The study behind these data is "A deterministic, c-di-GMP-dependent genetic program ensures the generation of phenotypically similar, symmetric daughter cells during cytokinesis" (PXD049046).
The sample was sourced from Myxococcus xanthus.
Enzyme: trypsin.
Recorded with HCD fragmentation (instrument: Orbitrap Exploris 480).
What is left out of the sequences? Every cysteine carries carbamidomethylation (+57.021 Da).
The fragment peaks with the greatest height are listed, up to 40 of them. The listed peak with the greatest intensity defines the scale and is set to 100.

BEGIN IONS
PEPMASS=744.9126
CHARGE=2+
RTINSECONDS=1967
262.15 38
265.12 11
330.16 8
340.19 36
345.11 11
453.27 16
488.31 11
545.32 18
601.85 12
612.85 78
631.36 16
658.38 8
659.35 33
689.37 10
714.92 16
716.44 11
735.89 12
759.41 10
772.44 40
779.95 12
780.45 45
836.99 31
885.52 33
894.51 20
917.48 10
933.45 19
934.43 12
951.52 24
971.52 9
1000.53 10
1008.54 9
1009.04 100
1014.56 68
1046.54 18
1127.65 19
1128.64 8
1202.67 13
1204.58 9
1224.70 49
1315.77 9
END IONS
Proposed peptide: YTPLEIINGPLMK
Probability: 99%
Modifications: none
Formula: C69H113N15O19S
Error: +3.3 ppm
Matched intensity: 44%
Source protein: Methionine synthase (metH, Q1DAW7)
Position in protein: 650-662
Species: Myxococcus xanthus
Assigned peaks:
| m/z | ion |
|---|---|
| 545.32 | y5 |
| 659.35 | y6 |
| 772.44 | y7 |
| 885.52 | y8 |
| 1014.56 | y9 |
| 1127.65 | y10 |
| 1224.70 | y11 |
| 612.85 | y11++ |
| 265.12 | b2 |
| 340.19 | int. PLE |
| 453.27 | int. PLEI |